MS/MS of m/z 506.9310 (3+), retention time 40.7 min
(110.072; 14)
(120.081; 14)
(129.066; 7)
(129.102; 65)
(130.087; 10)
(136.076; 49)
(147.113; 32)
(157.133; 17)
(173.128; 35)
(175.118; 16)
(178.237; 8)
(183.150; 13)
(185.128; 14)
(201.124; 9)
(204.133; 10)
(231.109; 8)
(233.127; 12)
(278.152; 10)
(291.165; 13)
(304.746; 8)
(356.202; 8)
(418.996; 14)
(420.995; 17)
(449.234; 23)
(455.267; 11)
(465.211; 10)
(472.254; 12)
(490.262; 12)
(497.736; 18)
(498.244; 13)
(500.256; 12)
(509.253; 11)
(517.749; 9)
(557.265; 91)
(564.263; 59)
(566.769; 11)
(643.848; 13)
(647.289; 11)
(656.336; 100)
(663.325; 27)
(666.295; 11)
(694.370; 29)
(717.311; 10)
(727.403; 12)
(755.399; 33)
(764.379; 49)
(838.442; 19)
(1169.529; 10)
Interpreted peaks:
b6 656.336
b5 557.265
y1-H2O 129.102
y6 564.263
y8 764.379
int VT-CO 173.128
b7 755.399
y1 147.113
y7 663.325
y5 449.234
b8-H2O 838.442
y3 291.165
a7 727.403
y1-NH3 130.087
y2 204.133
int VT 201.124
Plausible peptides:
1. LRDGDVVTVDGTSGK (near certain, 99%)
PTMs: none
Molecular formula: C62H107N19O25
Calculated mass: 1517.7686 Da
Error: +1.7 ppm
Matched intensity: 58%
Backbone bonds with an ion: 9 of 14
Source protein: Phosphotransferase (BATR1942_15470, A0ABN3ZG24)
Residues: 813-827
Neutral mass: 1517.771 Da
Order not fixed by the main ion series: L1-D5, G11-T12

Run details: The sample comes from Bacillus atrophaeus ATCC 9372. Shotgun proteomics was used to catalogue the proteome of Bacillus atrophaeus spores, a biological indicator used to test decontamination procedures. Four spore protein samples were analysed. Recorded for this sample: strain: ATCC 9372; material: spores; extract: SDS-PAGE single band, trypsin digest. Digestion of the proteins employed trypsin. MS used: Q Exactive HF.